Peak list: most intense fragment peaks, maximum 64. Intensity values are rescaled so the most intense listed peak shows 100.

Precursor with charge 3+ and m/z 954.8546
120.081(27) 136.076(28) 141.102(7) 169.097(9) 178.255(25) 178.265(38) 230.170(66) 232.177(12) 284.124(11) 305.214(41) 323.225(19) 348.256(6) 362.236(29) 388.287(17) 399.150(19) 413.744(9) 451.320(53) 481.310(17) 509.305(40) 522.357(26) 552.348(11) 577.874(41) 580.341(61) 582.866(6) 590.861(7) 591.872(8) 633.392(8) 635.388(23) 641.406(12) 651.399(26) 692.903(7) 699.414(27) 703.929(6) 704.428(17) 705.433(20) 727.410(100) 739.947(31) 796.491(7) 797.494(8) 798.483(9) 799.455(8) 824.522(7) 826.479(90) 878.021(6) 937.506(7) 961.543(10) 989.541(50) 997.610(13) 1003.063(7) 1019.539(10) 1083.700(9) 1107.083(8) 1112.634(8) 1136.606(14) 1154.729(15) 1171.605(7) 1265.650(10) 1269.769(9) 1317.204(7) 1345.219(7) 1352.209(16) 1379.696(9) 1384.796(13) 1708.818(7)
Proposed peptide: [TMTpro]-GFAFVYFENVDDAK[TMTpro]EAK[TMTpro]
Estimated probability: 0.99
Precursor mass error: -0.1 ppm
Explained intensity: 66%
Backbone bonds with an ion: 16 of 16
Source protein: Transformer-2 protein homolog beta (Tra2b, P62996)
Species: Mus musculus
Measured neutral mass: 2861.542 Da
Order not fixed by the main ion series: none
Annotated peaks: 451.320 is y1 | 522.357 is y2 | 651.399 is y3 | 1083.700 is y4 | 1154.729 is y5 | 577.874 is y5++ | 1269.769 is y6 | 635.388 is y6++ | 1384.796 is y7 | 692.903 is y7++ | 799.455 is y9++ | 937.506 is y11++ | 362.236 is b1 | 509.305 is b2 | 580.341 is b3 | 727.410 is b4 | 826.479 is b5 | 989.541 is b6 | 1136.606 is b7 | 1265.650 is b8 | 1379.696 is b9 | 1708.818 is b12 | 633.392 is y3-H2O | 481.310 is a2 | 552.348 is a3 | 699.414 is a4 | 798.483 is a5 | 961.543 is a6 | 704.428 is internal AK[TMTpro]EA | 120.081 is imm. F | 136.076 is imm. Y | 305.214 is tag ion

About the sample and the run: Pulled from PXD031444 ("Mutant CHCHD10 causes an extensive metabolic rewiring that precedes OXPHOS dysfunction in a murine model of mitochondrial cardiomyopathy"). Organism(s): Mus musculus. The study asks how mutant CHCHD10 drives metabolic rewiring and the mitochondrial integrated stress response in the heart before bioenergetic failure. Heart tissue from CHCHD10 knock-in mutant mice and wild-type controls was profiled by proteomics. Sample conditions: material: heart. Proteolysis was carried out with trypsin. Instrument: Orbitrap Fusion Lumos; fragmentation: HCD.